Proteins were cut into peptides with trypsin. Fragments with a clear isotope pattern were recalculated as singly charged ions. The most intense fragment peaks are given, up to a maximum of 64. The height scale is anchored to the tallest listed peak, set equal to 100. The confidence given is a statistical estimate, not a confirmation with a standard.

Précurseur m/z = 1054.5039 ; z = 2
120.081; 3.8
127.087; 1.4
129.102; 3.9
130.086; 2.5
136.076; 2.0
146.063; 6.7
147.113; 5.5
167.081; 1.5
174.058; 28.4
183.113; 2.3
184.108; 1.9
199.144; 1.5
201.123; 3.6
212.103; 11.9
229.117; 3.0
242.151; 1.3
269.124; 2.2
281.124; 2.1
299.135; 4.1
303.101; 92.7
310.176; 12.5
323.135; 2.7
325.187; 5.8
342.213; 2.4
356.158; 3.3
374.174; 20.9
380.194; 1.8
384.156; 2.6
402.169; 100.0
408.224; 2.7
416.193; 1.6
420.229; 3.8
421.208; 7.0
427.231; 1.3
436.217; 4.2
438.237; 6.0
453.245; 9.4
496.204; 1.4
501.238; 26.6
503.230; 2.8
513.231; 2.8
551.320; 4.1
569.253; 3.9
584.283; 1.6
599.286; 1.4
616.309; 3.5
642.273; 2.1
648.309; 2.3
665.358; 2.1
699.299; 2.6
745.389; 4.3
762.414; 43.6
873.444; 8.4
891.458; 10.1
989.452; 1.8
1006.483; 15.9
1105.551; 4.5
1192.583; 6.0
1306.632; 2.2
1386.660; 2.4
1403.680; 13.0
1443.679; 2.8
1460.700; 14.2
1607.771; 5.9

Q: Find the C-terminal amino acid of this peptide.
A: K, lysine.

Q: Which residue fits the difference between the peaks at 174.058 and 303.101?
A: The residue matching the gap of 129.043 is glutamate (E), residue mass 129.043.

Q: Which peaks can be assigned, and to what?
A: immonium F (120.081); y1-H2O (129.102); y1-NH3 (130.086); immonium Y (136.076); a1 (146.063); y1 (147.113); b1 (174.058); internal-PN-CO (184.108); internal-VV (199.144); internal-EV-CO (201.123); internal-PN (212.103); internal-EV (229.117); internal-LQ (242.151); internal-GPN (269.124); internal-PNS-H2O (281.124); internal-PNS (299.135); b2 (303.101); y2 (310.176); internal-PNL (325.187); internal-GPNS (356.158); a3 (374.174); b3-H2O (384.156); b3 (402.169); internal-FGPN (416.193); y3-H2O (420.229); y3-NH3 (421.208); y3 (438.237); internal-PNLQ (453.245); b4 (501.238); internal-PNSVD (513.231); y4 (551.320); internal-PNLQY (616.309); internal-PNSVDE (642.273); b5 (648.309); y5 (665.358); y6-NH3 (745.389); y6 (762.414); y7-H2O (873.444); y7 (891.458); y8-NH3 (989.452); y8 (1006.483); y9 (1105.551); y10 (1192.583); y11 (1306.632); y12-NH3 (1386.660); y12 (1403.680); y13 (1460.700); y14 (1607.771)

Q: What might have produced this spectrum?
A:
* [Acetyl]-MEVVFGPNSVDEPNLQYK (prob. 0.99)

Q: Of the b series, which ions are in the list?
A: b1, b2, b3, b4 and b5.

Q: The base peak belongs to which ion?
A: m/z 402.169 is b3: the first 3 residues (MEV), charge 1+.